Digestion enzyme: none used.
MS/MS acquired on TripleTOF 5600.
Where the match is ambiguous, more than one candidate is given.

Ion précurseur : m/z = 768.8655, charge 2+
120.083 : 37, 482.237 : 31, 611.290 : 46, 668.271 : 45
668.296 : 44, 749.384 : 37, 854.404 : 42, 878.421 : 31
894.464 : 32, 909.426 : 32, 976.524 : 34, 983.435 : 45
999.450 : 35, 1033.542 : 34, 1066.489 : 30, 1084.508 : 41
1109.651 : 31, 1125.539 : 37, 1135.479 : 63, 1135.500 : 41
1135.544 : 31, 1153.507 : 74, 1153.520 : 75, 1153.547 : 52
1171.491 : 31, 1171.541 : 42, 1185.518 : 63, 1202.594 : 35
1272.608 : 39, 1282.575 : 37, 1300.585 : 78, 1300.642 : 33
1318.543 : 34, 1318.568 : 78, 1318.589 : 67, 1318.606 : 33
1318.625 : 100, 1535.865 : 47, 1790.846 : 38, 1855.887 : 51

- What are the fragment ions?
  {"b5": 482.237, "b6 +E": 611.290, "b7 +G": 668.296, "b9 +VS": 854.404, "b10 +E": 983.435, "b11 +T": 1084.508, "b12 +S": 1171.541, "b13 +F": 1318.589, "b11-H2O": 1066.489, "b12-H2O": 1153.507, "b13-H2O": 1300.585, "Imm-F": 120.083}

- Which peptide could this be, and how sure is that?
  GHSVTEGVSETSFLS
Assignment confidence: 0.99

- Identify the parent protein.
  HLA class II histocompatibility antigen, DQ alpha 1 chain (HLA-DQA1, P01909), residues 150 to 164 (shared; other genes: 1).

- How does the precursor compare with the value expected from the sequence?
  m/z calculated: 768.8625. Resulting error: +4.0 ppm.

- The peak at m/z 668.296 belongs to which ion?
  m/z 668.296 represents b7, namely the first 7 residues (GHSVTEG), charge 1+.